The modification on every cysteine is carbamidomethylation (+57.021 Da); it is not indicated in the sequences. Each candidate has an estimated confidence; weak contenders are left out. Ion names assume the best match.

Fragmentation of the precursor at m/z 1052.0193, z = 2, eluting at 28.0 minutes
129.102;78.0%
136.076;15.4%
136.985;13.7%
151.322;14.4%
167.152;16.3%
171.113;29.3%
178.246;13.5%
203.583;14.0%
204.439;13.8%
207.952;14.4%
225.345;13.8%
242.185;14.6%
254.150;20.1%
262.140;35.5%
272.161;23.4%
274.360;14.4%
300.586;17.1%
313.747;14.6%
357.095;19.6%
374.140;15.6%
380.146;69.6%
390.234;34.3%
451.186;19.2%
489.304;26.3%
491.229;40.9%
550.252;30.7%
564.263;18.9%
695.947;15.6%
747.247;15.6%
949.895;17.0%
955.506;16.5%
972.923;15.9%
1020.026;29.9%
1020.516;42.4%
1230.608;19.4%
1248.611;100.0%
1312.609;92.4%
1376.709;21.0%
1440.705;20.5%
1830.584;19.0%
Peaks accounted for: y(1)-H2O = 129.102; immonium Y = 136.076; b(2) = 171.113; b(3)-H2O = 254.150; y(2) = 262.140; b(3) = 272.161; int. PEM(+15.99) = 374.140; int. TYD = 380.146; y(3) = 390.234; int. ATYD = 451.186; y(4) = 489.304; b(5) = 550.252; precursor-CH4SO++ = 1020.026; y(11)-CH4SO = 1248.611; y(11) = 1312.609; y(12)-CH4SO = 1376.709; y(12) = 1440.705
Candidate: VATYDLKPEM(+15.99)SAYEVKDK, probability 90%
PTMs: oxidation on M10; Calculated mass: 2102.0242 Da; Error: -0.1 ppm; Explained intensity: 61%; Bonds covered: 8 of 17; Protein's organism: Prevotella intermedia; Neutral mass: 2102.024 Da

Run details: The sample originates from Prevotella intermedia ATCC 25611 = DSM 20706. Sample conditions: strain: ATCC 25611; medium: brain-heart infusion and tryptic soy broth with hemin, vitamin K and cysteine; time: 24 h growth. Digest: trypsin. The spectra were recorded on Orbitrap Fusion Lumos.